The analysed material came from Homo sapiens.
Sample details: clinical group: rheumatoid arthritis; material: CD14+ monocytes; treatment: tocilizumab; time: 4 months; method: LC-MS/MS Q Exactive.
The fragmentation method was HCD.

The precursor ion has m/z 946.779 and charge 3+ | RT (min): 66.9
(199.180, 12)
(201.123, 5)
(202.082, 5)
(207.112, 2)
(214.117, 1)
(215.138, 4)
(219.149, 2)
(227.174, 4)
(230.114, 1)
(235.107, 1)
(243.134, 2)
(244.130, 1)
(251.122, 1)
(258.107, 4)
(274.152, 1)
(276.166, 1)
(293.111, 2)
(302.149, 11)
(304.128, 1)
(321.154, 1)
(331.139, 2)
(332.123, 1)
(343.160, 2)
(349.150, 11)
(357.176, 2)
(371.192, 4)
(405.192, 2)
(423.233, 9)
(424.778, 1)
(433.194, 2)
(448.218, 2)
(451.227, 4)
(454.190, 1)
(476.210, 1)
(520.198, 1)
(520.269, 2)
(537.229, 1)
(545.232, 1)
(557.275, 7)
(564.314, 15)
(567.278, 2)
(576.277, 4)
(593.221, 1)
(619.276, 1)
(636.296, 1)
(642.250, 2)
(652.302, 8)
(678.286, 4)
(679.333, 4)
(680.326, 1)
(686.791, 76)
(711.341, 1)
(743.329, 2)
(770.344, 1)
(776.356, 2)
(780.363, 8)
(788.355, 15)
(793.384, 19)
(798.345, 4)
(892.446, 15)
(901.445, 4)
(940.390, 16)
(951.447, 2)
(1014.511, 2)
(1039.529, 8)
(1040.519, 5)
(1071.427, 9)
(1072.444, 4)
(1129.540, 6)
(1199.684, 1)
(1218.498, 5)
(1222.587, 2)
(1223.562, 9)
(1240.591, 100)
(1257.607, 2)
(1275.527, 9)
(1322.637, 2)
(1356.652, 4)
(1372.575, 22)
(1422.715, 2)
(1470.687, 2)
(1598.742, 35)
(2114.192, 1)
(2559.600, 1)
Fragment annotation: 686.791 y12^2 | 1598.742 y14 | 1372.575 y12 | 940.390 y8 | 199.180 int II-28 | 302.149 int PGF | 1275.527 y11 | 1071.427 y9 | 423.233 y3 | 652.302 y6 | 780.363 y7 | 1218.498 y10 | 227.174 int II | 678.286 y12-17^2 | 743.329 y13^2 | 593.221 int PGFMC[+57.0215] | 276.166 y2
Possible identities:
* FGYKGSC[+57.0215]FHRIIPGFMC[+57.0215]QGGDFTR (confidence 90%)
Mods: carbamidomethylation on C7 and carbamidomethylation on C17; Elemental formula: C127H184N36O33S3; Share of listed intensity explained: 42%; Cleavages seen: 11 of 23; From protein: Peptidyl-prolyl cis-trans isomerase A (PPIA, P62937); Location: 46-69; Species: Homo sapiens; Neutral mass: 2837.315 Da